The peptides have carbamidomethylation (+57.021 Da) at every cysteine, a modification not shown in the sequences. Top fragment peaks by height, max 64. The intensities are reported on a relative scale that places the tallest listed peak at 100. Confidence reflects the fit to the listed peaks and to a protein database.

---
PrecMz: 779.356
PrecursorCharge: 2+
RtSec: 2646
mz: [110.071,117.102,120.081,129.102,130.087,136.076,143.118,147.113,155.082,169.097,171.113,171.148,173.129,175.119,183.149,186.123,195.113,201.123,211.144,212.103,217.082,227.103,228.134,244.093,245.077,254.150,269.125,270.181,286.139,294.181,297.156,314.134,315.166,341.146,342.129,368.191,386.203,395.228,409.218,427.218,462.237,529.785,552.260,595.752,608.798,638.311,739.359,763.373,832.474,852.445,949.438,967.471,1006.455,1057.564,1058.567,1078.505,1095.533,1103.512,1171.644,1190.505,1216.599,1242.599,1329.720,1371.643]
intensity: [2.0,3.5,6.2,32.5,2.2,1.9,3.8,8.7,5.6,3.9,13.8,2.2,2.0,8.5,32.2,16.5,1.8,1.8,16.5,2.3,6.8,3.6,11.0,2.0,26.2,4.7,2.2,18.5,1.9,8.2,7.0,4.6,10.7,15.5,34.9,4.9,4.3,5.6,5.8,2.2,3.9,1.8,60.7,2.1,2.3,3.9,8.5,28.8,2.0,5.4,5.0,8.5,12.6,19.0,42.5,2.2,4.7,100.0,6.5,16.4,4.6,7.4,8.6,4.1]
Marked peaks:
120.08 F immonium
155.08 int PG
175.12 y1
183.15 int PL-CO
211.14 int PL
212.10 int PGG
217.08 a2
227.10 int EP
244.09 int GGE
245.08 b2
314.13 a3
341.15 int PGGE
342.13 b3
409.22 y3
608.80 y11^2
763.37 y6
949.44 y8
1006.46 y9
1103.51 y10
1216.60 y11
Match: DEPLPGGEPQESFR
Chance of being right: 0.90
Modified residues: none | Calculated monoisotopic mass: 1556.7107 Da | Backbone bonds with an ion: 8 of 13 | Protein match: DUF4340 domain-containing protein (MXAN_1550, Q1DC21) | Location: 299-312 | Species: Myxococcus xanthus | Neutral mass: 1556.697 Da

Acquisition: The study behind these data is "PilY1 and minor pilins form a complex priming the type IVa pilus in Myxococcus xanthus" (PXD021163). This one is from Myxococcus xanthus DK 1622. The sample: strain: DK1622 derivative. For digestion, trypsin was used. MS instrument: Q Exactive.